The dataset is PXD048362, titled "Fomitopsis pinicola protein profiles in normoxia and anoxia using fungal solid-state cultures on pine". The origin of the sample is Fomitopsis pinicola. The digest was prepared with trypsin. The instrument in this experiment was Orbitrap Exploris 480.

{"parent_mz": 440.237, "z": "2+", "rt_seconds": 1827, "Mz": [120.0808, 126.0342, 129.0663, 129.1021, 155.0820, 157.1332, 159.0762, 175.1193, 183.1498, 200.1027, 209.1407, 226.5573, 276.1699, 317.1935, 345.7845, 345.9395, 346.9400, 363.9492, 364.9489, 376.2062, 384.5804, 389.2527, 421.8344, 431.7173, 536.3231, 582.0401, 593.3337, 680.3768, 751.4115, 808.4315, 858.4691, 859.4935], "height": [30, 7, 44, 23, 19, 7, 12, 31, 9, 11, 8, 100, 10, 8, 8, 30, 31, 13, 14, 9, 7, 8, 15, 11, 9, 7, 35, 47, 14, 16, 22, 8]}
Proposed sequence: AGASGFLTR
Match confidence: confident, 99%
Monoisotopic mass: 878.4610 Da | Share of listed intensity explained: 46% | Neutral mass: 878.459 Da | Order not fixed by the main ion series: none
Peak assignments:
ion	m/z
Imm-F	120.0808
b2	129.0663
int AS	159.0762
y1	175.1193
b3	200.1027
y2	276.1699
y7^2	376.2062
y3	389.2527
parent-NH3^2	431.7173
y4	536.3231
y5	593.3337
y6	680.3768
y7	751.4115
y8	808.4315